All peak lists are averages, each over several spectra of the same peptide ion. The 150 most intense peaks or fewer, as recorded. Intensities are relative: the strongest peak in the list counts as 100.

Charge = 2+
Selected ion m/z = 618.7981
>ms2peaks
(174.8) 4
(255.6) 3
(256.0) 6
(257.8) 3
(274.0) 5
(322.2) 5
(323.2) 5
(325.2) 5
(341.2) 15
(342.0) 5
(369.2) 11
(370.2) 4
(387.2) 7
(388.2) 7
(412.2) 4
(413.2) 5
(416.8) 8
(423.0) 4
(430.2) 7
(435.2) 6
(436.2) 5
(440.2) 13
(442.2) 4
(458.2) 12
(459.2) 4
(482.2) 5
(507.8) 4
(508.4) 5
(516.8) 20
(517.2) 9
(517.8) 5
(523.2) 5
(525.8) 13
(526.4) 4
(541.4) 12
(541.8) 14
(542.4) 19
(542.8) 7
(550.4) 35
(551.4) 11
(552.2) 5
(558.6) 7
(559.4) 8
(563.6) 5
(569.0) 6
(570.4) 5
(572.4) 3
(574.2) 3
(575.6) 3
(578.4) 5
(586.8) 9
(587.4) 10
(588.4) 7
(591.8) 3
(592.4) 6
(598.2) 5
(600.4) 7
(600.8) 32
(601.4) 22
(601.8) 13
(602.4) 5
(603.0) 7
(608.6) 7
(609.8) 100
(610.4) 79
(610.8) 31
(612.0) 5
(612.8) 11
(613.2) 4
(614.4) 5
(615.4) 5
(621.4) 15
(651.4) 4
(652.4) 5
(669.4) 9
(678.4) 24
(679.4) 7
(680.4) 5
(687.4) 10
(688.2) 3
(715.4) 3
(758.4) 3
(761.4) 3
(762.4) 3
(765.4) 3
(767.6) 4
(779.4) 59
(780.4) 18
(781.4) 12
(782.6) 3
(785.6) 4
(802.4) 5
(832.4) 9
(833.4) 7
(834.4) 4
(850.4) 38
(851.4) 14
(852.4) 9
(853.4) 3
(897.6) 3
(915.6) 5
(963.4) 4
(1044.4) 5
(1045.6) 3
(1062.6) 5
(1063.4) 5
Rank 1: ADSLATQDLM(+15.99)R
Chance of being right: 0.99
Competing matches: none
Modifications: oxidation on M10; Formula: C49H85N15O20S; Calculated mass: 1235.5816 Da; Intensity explained: 44%; Backbone bonds with an ion: 8 of 10; Residues whose order the peaks leave open: A1-D2, S3-L4
Marked peaks: 322.2 [y2]; 435.2 [y3]; 550.4 [y4]; 678.4 [y5]; 779.4 [y6]; 850.4 [y7]; 525.8 [y9^2]; 387.2 [b4]; 458.2 [b5]; 559.4 [b6]; 687.4 [b7]; 802.4 [b8]; 915.6 [b9]; 1062.6 [b10]; 761.4 [y6-H2O]; 762.4 [y6-NH3]; 832.4 [y7-H2O]; 416.8 [y7-H2O^2]; 516.8 [y9-H2O^2]; 369.2 [b4-H2O]; 440.2 [b5-H2O]; 669.4 [b7-H2O]; 1044.4 [b10-H2O]; 609.8 [prec-H2O^2]; 459.2 [b5 M+1]; 551.4 [y4 M+1]; 679.4 [y5 M+1]; 780.4 [y6 M+1]; 851.4 [y7 M+1]; 1045.6 [b10-H2O M+1]

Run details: The sample is from Danio rerio. Fragmentation = CID. MS2 resolution: low (0.5 m/z tolerance).